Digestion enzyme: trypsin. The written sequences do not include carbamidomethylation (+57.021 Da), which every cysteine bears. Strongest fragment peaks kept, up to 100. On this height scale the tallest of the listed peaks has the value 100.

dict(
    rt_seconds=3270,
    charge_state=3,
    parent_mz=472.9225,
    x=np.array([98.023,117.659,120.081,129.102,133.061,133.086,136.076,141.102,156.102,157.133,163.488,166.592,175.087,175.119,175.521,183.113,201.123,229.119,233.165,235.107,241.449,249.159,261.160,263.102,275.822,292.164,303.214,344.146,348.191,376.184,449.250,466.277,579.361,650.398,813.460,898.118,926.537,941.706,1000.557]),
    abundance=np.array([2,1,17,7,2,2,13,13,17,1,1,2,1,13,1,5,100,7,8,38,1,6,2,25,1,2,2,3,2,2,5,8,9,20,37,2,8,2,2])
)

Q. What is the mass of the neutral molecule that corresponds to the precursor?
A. 1415.746 Da, obtained as 3 × (m/z − 1.00728).

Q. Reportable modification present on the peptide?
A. No reportable modification.

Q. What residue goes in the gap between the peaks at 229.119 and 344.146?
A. The step is 115.027; aspartate (D) has residue mass 115.027 and matches it.

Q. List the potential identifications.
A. DIDFIYALYKR (very strong, 99%)

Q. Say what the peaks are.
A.
* 120.081 = imm(F)
* 136.076 = imm(Y)
* 175.119 = y(1)
* 201.123 = a(2)
* 229.119 = b(2)
* 233.165 = internal FI-CO
* 235.107 = internal YA
* 261.160 = internal FI
* 263.102 = internal DF
* 292.164 = internal YK
* 303.214 = y(2)
* 344.146 = b(3)
* 348.191 = internal IYA
* 376.184 = internal IDF
* 449.250 = y(3)-NH3
* 466.277 = y(3)
* 579.361 = y(4)
* 650.398 = y(5)
* 813.460 = y(6)
* 926.537 = y(7)

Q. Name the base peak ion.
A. You are looking at a(2) at m/z 201.123, which corresponds to the first 2 residues (DI), charge 1+, minus CO.

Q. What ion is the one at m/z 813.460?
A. The ion observed at m/z 813.460 is y(6). It represents the last 6 residues (YALYKR), charge 1+.